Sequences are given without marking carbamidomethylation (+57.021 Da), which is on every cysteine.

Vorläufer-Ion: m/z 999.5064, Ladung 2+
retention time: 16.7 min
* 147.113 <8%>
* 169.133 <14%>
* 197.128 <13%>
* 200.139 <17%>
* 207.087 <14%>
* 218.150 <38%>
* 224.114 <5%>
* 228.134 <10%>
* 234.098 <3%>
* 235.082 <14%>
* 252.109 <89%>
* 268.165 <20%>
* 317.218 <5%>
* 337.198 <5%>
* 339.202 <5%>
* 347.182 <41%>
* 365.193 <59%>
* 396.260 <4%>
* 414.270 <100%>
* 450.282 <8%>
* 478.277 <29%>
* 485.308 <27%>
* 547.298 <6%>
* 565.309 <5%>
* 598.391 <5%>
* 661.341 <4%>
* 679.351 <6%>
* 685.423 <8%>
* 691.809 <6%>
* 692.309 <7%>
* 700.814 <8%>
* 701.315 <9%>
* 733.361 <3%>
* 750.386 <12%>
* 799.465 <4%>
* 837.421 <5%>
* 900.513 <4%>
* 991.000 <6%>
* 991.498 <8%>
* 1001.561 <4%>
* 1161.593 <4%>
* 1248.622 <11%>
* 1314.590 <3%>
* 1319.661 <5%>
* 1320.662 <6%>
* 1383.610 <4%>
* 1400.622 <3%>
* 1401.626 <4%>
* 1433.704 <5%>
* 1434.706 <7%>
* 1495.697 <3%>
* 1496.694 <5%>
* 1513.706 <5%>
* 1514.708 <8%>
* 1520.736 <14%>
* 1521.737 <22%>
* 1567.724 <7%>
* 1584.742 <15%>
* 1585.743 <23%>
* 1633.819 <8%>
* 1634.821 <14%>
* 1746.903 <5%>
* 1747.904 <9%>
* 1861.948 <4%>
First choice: HNIISNASCTTNSLAPVAK (99%)
PTMs: only the fixed ones
Chemical formula: C83H140N26O29S
Monoisotopic mass: 1997.0000 Da
Precursor mass error: -0.9 ppm
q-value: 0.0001
Residues whose order the peaks leave open: H1-N2
Explained peaks: [(414.270, "y4"), (252.109, "b2"), (365.193, "b3"), (347.182, "b3-H2O"), (218.150, "y2"), (478.277, "b4"), (485.308, "y5"), (1585.743, "b15 isotope"), (1521.737, "y15 isotope"), (268.165, "internal-APV"), (200.139, "y2-H2O"), (1584.742, "b15"), (1520.736, "y15"), (1634.821, "y16 isotope"), (235.082, "b2-NH3"), (169.133, "internal-PV-CO"), (197.128, "internal-PV"), (750.386, "b7"), (1248.622, "y12"), (228.134, "internal-NI"), (1747.904, "y17 isotope"), (701.315, "b13++ isotope"), (991.498, "precursor-NH3++ isotope"), (700.814, "b13++"), (685.423, "y7"), (450.282, "a4"), (1514.708, "b14 isotope"), (1633.819, "y16"), (147.113, "y1"), (692.309, "b13-H2O++ isotope"), (1434.706, "y14 isotope"), (1567.724, "b15-NH3"), (1320.662, "y13 isotope"), (991.000, "precursor-NH3++"), (547.298, "b5-H2O"), (691.809, "b13-H2O++"), (679.351, "b6"), (565.309, "b5"), (1433.704, "y14"), (1496.694, "b14-H2O isotope"), (337.198, "a3"), (837.421, "b8"), (1746.903, "y17"), (1319.661, "y13"), (1513.706, "b14"), (224.114, "a2"), (339.202, "internal-APVA"), (317.218, "y3"), (598.391, "y6"), (1401.626, "b13 isotope"), (1161.593, "y11"), (661.341, "b6-H2O"), (799.465, "y8"), (900.513, "y9"), (1001.561, "y10"), (396.260, "y4-H2O"), (1400.622, "b13"), (234.098, "b2-H2O"), (1495.697, "b14-H2O"), (733.361, "b7-NH3")]

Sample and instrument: Sample details: organism: SEM1b microbial consortium (Ruminiclostridium thermocellum, Coprothermobacter proteolyticus, Methanothermobacter thermautotrophicus and others); material: cells from culture; medium: spruce cellulose medium; time: 13 h. Peptides were generated by digestion with trypsin. Instrument and fragmentation method: Q Exactive, HCD.